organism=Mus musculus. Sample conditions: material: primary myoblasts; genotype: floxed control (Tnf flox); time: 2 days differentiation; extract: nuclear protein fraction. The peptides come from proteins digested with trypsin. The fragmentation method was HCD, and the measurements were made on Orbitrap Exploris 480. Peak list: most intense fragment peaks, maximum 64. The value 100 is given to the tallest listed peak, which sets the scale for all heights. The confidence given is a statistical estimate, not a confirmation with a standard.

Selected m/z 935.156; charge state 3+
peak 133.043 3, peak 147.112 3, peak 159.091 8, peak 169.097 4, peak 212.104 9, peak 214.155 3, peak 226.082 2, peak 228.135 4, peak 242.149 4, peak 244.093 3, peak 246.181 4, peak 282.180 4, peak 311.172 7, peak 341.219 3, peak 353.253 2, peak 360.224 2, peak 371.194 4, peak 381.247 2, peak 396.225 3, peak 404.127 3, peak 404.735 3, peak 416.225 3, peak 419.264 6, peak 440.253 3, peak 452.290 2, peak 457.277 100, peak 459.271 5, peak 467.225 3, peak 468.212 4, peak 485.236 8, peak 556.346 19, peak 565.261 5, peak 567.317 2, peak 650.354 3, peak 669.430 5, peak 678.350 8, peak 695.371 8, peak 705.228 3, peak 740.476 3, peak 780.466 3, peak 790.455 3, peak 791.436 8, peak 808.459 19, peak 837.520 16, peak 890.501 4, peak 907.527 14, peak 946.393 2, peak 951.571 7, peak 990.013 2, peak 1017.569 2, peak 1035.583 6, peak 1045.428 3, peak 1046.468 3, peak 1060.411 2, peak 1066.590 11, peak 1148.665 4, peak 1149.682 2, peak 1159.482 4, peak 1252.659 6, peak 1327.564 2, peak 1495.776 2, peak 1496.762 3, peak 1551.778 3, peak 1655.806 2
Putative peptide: QLENPLIVQLC(+57.02)DQWDNPALVPNVK
Confidence: very high
PTMs: carbamidomethylation on C11
Calculated mass: 2802.4375 Da
Share of listed intensity explained: 89%
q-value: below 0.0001
Organism: Mus musculus
Neutral mass: 2802.446 Da
Order taken from the database: Q1-L2, P5-L6, D12-Q13
Ion assignments: imm. C(cam) 133.04; y_1 147.11; imm. W 159.09; internal PA 169.10; internal NP 212.10; a_2 214.16; internal EN-H2O 226.08; internal VQ 228.14; b_2 242.15; internal EN 244.09; y_2 246.18; internal PAL 282.18; internal VPN 311.17; internal IVQ 341.22; y_3 360.22; b_3 371.19; internal PALV 381.25; internal NPAL 396.23; internal C(+57.02)DQ 404.13; y_8++ 419.26; y_4-NH3 440.25; y_4 457.28; b_4-H2O 467.23; b_4-NH3 468.21; b_4 485.24; y_5 556.35; b_5-NH3 565.26; y_6 669.43; b_6-NH3 678.35; b_6 695.37; y_7 740.48; a_7 780.47; b_7-H2O 790.46; b_7-NH3 791.44; b_7 808.46; y_8 837.52; b_8-NH3 890.50; b_8 907.53; y_9 951.57; b_9-H2O 1017.57; b_9 1035.58; y_10 1066.59; b_10 1148.67; y_11 1252.66; y_13 1495.78; b_13 1551.78; y_14 1655.81